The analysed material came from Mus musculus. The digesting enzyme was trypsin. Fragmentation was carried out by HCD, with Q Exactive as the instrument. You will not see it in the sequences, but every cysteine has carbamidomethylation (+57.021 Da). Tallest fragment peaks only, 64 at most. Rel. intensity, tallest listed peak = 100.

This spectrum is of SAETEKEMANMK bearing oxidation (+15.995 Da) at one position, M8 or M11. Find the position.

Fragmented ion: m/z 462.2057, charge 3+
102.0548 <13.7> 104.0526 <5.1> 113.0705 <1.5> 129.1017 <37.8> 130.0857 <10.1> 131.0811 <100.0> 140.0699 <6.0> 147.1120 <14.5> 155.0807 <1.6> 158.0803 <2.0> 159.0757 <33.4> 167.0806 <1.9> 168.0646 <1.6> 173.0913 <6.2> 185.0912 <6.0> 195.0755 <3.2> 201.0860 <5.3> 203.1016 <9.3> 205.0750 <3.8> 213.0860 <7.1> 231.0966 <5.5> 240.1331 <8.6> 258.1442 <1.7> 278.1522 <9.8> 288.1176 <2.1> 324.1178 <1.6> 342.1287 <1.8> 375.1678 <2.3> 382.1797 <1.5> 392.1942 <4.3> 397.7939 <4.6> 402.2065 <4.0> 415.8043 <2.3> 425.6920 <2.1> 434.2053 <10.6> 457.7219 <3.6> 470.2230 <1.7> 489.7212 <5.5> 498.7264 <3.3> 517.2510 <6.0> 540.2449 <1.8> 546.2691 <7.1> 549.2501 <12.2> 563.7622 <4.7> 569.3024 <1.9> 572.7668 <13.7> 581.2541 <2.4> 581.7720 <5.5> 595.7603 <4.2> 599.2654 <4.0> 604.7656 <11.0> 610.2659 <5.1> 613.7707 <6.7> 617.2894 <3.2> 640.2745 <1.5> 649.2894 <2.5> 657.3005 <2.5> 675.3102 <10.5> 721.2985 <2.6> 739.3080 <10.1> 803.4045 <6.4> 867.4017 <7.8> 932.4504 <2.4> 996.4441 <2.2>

Take y2+ at 278.1522 and y3+ at 392.1942: this evidence fits M8 and not M11. Localized to M8: SAETEKEM(ox)ANMK.

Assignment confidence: very high
Explained peaks: 147.1120 y1+, 278.1522 y2+, 392.1942 y3+, 610.2659 y5+, 739.3080 y6+, 867.4017 y7+, 434.2053 y7++, 996.4441 y8+, 498.7264 y8++, 549.2501 y9++, 613.7707 y10++, 649.2894 y11++, 159.0757 b2+, 288.1176 b3+, 129.1017 y1-H2O+, 130.0857 y1-NH3+, 375.1678 y3-NH3+, 546.2691 y5-CH4SO+, 675.3102 y6-CH4SO+, 721.2985 y6-H2O+, 803.4045 y7-CH4SO+, 402.2065 y7-CH4SO++, 425.6920 y7-NH3++, 932.4504 y8-CH4SO+, 489.7212 y8-H2O++, 517.2510 y9-CH4SO++, 540.2449 y9-H2O++, 581.7720 y10-CH4SO++, 604.7656 y10-H2O++, 617.2894 y11-CH4SO++, 131.0811 a2+, 173.0913 AE-CO internal, 201.0860 AE internal, 203.1016 ET-CO internal, 213.0860 ET-H2O internal, 231.0966 ET internal, 240.1331 EK-H2O internal, 258.1442 EK internal, 102.0548 immonium E, 104.0526 immonium M